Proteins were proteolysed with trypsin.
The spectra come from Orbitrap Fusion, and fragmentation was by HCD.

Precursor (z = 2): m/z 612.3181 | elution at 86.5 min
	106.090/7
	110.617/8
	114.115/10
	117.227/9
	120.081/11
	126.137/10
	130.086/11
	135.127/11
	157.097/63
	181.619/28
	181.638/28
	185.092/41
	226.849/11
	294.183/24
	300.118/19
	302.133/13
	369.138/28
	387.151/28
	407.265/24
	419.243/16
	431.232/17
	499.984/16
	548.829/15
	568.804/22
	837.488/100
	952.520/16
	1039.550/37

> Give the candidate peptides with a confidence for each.
- SPSDPSFVLFK: 99%

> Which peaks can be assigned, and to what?
120.081 [imm F]; 130.086 [y1-NH3]; 157.097 [a2]; 185.092 [b2]; 294.183 [y2]; 300.118 [internal PSD]; 369.138 [b4-H2O]; 387.151 [b4]; 407.265 [y3]; 419.243 [y7++]; 431.232 [internal PSFV]; 568.804 [y10++]; 837.488 [y7]; 952.520 [y8]; 1039.550 [y9]

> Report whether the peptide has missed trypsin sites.
Zero missed sites.